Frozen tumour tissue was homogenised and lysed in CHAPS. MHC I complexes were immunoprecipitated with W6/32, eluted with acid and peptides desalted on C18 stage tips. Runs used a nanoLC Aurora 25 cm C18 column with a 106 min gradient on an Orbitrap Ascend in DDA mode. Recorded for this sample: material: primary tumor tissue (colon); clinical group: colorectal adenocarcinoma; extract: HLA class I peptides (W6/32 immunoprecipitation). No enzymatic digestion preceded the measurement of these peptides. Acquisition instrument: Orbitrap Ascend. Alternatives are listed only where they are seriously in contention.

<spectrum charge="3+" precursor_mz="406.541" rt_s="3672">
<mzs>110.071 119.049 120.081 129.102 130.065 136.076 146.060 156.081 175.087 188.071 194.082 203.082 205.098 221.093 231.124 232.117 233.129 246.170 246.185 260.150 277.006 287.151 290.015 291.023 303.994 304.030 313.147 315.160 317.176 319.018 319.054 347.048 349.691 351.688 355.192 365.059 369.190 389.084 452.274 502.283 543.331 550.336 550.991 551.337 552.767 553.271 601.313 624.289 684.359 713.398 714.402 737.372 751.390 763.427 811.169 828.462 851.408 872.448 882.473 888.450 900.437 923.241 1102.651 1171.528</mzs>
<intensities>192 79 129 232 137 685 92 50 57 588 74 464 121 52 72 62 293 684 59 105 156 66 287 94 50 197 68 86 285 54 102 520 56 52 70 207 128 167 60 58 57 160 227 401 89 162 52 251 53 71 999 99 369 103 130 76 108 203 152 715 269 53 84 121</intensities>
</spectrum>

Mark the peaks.
205.098 (y1) | 751.390 (y5) | 888.450 (y6) | 552.767 (y8++) | 737.372 (b6) | 369.190 (b6++) | 110.071 (imm H) | 136.076 (imm Y)

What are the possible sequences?
ISEHNRLYW
Confidence: 0.99

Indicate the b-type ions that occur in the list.
b6.

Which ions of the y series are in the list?
y1, y5, y6 and y8.

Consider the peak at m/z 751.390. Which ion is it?
The signal at m/z 751.390 corresponds to y5, namely the last 5 residues (NRLYW), charge 1+.